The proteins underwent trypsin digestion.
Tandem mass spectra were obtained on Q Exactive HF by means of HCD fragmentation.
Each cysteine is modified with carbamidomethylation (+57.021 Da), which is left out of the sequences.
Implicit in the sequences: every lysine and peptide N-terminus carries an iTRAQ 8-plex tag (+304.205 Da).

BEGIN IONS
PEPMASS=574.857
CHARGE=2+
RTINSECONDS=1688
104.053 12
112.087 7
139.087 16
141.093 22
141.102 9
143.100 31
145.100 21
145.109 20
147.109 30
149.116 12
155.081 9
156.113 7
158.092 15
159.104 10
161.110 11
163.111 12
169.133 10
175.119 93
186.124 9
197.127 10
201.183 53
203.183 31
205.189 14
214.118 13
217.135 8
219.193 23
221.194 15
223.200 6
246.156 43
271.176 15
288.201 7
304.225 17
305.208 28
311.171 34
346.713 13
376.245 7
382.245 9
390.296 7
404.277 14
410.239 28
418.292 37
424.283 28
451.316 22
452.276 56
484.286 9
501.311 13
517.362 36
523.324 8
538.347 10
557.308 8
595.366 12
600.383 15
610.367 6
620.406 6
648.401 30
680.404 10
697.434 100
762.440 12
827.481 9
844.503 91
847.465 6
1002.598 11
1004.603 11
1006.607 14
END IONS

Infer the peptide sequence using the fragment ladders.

Precursor at m/z 574.857 and 2+, hence neutral mass 1147.699 Da.

y ladder from the C-terminus, baseline water + proton = 19.018:
y1 175.119: +156.101 = R
y2 288.201: +113.082 = L/I
y4 501.311: +213.110 = a gap that fits G + R, or N + V (order open)
y5 600.383: +99.072 = V
y6 697.434: +97.051 = P
Intact peptide (MH+) less the final y ion: 451.27 = F with the terminal +304.21

The b ladder begins at 1.007 (a proton) and is read from the N-terminus:
b1 452.276: +451.269 = F with the terminal +304.21
b3 648.401: +196.125 = a gap that fits P + V (order open)
b4 762.440: +114.039 = N
Gap from the last b ion to MH+ - H2O: 368.26 = an unread stretch

Joining the ladders at b 762.440 and y 288.201: 99.07 = V

The match is the peptide FPVNVIR. Its calculated mass is 1147.702 Da. The mass differences alone cannot distinguish L from I.

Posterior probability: 99%
Marked peaks:
175.119  y1
288.201  y2
501.311  y4
600.383  y5
697.434  y6
452.276  b1
648.401  b3
762.440  b4
158.092  y1-NH3
271.176  y2-NH3
484.286  y4-NH3
680.404  y6-NH3
424.283  a1
620.406  a3
311.171  int PVN
410.239  int PVNV
523.324  int PVNVI
112.087  imm(R-NH3)